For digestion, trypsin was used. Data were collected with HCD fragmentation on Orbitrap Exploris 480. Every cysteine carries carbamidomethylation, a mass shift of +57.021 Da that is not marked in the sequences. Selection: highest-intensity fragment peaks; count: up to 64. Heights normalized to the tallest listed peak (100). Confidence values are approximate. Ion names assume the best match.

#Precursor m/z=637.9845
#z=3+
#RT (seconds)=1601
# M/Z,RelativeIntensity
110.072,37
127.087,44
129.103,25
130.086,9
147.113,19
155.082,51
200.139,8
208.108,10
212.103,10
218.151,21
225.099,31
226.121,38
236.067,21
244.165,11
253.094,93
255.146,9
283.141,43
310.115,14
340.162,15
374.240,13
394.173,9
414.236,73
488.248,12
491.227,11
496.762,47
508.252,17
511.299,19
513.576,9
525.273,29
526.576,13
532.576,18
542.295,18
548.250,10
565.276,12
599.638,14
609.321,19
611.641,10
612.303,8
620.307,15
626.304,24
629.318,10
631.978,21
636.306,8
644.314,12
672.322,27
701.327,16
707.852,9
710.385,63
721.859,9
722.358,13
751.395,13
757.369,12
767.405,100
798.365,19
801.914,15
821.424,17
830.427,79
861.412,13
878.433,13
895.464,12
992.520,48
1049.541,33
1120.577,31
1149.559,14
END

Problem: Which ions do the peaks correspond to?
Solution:
110.07	immonium H
129.10	y1-H2O
130.09	y1-NH3
147.11	y1
200.14	y2-H2O
218.15	y2
225.10	a2
253.09	b2
310.12	b3
374.24	y4
511.30	y5
599.64	y16+++
631.98	prec-H2O+++
701.33	b12++
722.36	y7-H2O
751.40	y13++
798.37	b14++
801.91	y14++
821.42	y15-H2O++
830.43	y15++

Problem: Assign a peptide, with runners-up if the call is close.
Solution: DHGTYTIRVENDHGVAK [0.99]
Probably co-isolated: GPAGPQGPSGAPGPK/2 at m/z 637.83, with b2 155.08, b3 226.12, y2 244.17, b4 283.14, b6 508.25, b7 565.28, y8 710.39, y9 767.41, y10 895.46, y11 992.52, y12 1049.54, y13 1120.58